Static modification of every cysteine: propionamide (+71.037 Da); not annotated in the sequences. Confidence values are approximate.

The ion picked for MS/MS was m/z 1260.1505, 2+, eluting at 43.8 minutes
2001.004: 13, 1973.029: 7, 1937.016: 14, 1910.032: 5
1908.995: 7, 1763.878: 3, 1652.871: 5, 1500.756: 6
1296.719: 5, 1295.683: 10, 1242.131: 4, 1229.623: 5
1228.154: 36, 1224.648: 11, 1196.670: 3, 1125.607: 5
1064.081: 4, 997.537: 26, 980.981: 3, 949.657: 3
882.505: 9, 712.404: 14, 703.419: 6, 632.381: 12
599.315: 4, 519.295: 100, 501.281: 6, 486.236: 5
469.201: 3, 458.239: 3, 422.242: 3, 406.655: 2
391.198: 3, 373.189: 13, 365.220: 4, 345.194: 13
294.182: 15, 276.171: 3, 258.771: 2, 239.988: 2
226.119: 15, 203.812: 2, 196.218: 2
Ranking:
  DVDRIIGLDQVAGM[Oxidation]SETALPGAFK (almost certain, 99%)
Modified residues: oxidation on M14; Chemical formula: C109H179N29O37S; Mass error: +5.0 ppm; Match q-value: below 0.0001; Stretches of unproven order: D1-R4, G7-L8, G13-T17, F23-K24
Fragment matches: 294.182 is y2; 365.220 is y3; 422.242 is y4; 519.295 is y5; 632.381 is y6; 703.419 is y7; 486.236 is b4; 599.315 is b5; 712.404 is b6; 882.505 is b8; 997.537 is b9; 1125.607 is b10; 1224.648 is b11; 1295.683 is b12; 2001.004 is b19; 276.171 is y2-H2O; 469.201 is b4-NH3; 1937.016 is b19-CH4SO; 458.239 is a4; 1196.670 is a11; 1228.154 is precursor-CH4SO²⁺; 226.119 is internal PGA; 373.189 is internal PGAF

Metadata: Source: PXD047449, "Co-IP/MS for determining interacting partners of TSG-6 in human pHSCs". The sample derives from Homo sapiens. Sample conditions: material: primary hepatic stellate cells; treatment: recombinant His-tagged TSG-6; time: 2 h; extract: anti-His tag co-immunoprecipitation. Digested with trypsin. Instrument: Orbitrap Fusion, HCD.